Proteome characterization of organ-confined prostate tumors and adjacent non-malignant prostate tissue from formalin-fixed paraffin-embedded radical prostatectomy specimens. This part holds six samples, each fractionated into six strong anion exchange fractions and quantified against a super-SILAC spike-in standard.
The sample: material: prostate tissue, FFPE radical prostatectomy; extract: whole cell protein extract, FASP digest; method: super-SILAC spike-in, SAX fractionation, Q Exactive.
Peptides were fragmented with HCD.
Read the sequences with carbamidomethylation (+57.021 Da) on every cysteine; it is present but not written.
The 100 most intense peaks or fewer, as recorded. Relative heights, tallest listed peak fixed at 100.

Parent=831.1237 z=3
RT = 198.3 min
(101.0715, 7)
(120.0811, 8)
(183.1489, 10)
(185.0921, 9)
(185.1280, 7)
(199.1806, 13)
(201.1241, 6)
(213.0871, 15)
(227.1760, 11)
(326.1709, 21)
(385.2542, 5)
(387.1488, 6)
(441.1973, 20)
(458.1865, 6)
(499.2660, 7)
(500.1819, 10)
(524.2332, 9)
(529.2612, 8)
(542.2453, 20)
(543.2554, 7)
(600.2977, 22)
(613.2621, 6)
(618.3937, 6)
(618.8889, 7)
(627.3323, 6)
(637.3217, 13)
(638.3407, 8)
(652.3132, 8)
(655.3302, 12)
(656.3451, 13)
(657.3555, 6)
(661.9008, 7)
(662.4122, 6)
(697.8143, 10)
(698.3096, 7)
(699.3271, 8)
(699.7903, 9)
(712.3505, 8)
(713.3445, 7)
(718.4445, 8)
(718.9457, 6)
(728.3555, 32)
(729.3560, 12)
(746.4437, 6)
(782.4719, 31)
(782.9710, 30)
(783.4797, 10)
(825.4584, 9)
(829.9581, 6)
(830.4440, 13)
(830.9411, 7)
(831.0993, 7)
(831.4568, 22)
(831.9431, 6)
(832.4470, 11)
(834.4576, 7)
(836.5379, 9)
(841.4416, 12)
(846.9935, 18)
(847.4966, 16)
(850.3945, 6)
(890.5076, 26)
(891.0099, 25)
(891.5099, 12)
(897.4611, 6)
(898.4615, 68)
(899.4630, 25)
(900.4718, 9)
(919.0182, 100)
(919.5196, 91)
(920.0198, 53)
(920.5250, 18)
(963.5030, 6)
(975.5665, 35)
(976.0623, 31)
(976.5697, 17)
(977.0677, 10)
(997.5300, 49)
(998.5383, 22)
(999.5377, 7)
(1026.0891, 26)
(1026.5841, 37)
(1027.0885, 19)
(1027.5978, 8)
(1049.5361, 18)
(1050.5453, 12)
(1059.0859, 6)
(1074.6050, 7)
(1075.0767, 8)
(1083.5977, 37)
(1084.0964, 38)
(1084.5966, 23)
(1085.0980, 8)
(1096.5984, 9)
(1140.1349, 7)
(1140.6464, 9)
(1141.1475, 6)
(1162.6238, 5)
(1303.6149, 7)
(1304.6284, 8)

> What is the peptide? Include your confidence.
DPLDTLGSEGALSPGGVASLLRLPR [99%]

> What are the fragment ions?
185.0921 a2, 185.1280 int AL, 199.1806 int LL-CO, 201.1241 int LS, 213.0871 b2, 227.1760 int LL, 326.1709 b3, 385.2542 y3, 441.1973 b4, 524.2332 b5-H2O, 542.2453 b5, 627.3323 a6, 637.3217 b6-H2O, 655.3302 b6, 661.9008 y13++, 712.3505 b7, 718.4445 y14++, 718.9457 y14++ iso1, 782.4719 y16++, 782.9710 y16++ iso1, 783.4797 y16++ iso2, 836.5379 y7-H2O, 846.9935 y17++, 847.4966 y17++ iso1, 890.5076 y18++, 891.0099 y18++ iso1, 891.5099 y18++ iso2, 919.0182 y19++, 919.5196 y19++ iso1, 920.0198 y19++ iso2, 920.5250 y19++ iso3, 975.5665 y20++, 976.0623 y20++ iso1, 976.5697 y20++ iso2, 977.0677 y20++ iso3, 1026.0891 y21++, 1026.5841 y21++ iso1, 1027.0885 y21++ iso2, 1027.5978 y21++ iso3, 1074.6050 y22-H2O++, 1075.0767 y22-NH3++, 1083.5977 y22++, 1084.0964 y22++ iso1, 1084.5966 y22++ iso2, 1085.0980 y22++ iso3, 1140.1349 y23++, 1140.6464 y23++ iso1, 1141.1475 y23++ iso2

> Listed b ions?
b2, b3, b4, b5, b6 and b7.

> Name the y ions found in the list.
y3, y13, y14, y16, y17, y18, y19, y20, y21, y22 and y23.